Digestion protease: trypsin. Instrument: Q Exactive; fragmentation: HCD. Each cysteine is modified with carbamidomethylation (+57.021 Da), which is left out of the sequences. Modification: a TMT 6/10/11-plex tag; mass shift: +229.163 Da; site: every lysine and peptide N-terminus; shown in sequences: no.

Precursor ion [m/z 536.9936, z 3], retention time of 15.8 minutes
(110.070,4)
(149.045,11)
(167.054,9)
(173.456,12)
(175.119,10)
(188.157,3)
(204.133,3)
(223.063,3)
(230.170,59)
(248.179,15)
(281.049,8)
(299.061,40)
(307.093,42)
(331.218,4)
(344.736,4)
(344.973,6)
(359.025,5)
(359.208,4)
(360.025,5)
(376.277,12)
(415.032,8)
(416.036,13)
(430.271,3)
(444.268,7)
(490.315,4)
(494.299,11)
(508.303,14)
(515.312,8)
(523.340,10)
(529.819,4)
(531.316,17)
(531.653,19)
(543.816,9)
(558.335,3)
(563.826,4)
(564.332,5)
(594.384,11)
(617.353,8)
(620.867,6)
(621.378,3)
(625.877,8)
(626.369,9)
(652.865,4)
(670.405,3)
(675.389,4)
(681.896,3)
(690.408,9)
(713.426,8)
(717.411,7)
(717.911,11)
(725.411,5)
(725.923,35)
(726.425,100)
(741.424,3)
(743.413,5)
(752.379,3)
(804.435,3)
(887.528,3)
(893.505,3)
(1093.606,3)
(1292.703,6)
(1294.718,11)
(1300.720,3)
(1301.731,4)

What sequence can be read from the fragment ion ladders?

In neutral form, the 3+ precursor at m/z 536.9936 has a mass of 1607.959 Da.

y ladder, read from the C-terminal end, beginning with water plus a proton (19.018):
y1 376.277: +357.259 = K(+229.16)
y2 523.340: +147.063 = F
y3 594.384: +71.044 = A
y(n) 893.505: +299.121 = a gap that this step does not resolve
Step from the last y ion to MH+: 715.46 = perhaps E + K(+229.16), after taking off the terminal +229.16 (order unknown)

We read the b series from the N-terminus, starting from a proton (1.007):
b1 359.208: +358.201 = E with the terminal +229.16
b(n) 887.528: +528.320 = a gap that this step does not resolve

Between the cleavages of b 359.208 and y 893.505, by the precursor mass: 357.26 = K(+229.16)
Between the cleavages of b 887.528 and y 893.505, by the precursor mass: 171.06 = perhaps G + N (order unknown)
Between the cleavages of b 887.528 and y 594.384, by the precursor mass: 128.06 = Q

Result: EK<gap 171.06>QAFK, incomplete where a mass is shown.

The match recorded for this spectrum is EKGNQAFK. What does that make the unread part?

GN weighs 171.064, for the gap of 171.06.
Calculated mass 1607.960 Da; observed 1607.959 Da.

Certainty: 99%
Peak labels:
intact tag 230.170
a1 331.218
b1 359.208
y1 376.277
b4²⁺ 444.268
b5²⁺ 508.303
y2 523.340
parent-NH3³⁺ 531.316
parent-NH3³⁺ isotope 531.653
b6²⁺ 543.816
y3 594.384
b7²⁺ 617.353
y7²⁺ 625.877
b4 887.528
y6 893.505